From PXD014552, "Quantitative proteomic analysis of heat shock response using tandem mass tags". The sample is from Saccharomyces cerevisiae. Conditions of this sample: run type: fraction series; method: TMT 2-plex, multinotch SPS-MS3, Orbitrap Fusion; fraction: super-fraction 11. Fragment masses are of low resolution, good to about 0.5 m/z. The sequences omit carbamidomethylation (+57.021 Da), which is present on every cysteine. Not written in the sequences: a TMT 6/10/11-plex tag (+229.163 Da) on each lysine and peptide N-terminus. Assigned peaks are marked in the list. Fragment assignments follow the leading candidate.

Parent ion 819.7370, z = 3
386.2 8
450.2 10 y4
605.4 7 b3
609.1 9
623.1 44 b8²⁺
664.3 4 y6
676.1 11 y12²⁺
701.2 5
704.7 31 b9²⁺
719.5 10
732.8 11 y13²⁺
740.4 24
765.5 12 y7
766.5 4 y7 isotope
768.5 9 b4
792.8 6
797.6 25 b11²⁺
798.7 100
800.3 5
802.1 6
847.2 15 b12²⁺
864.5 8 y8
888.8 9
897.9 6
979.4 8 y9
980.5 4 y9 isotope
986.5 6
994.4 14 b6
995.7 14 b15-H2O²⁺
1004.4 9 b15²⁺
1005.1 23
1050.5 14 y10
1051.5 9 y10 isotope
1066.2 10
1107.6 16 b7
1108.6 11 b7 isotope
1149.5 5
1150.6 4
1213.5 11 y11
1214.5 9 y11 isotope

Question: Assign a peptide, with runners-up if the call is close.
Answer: {"FVEYPELHYADVTVDAGM(ox)R": "firm, 99%"}

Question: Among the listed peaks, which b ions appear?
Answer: b3, b4, b6, b7, b8, b9, b11, b12 and b15.

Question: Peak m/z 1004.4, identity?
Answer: The ion b15²⁺ accounts for m/z 1004.4: the first 15 residues (FVEYPELHYADVTVD), charge 2+.

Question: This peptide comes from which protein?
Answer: D-arabinono-1,4-lactone oxidase (ALO1, P54783), residues 80 to 98.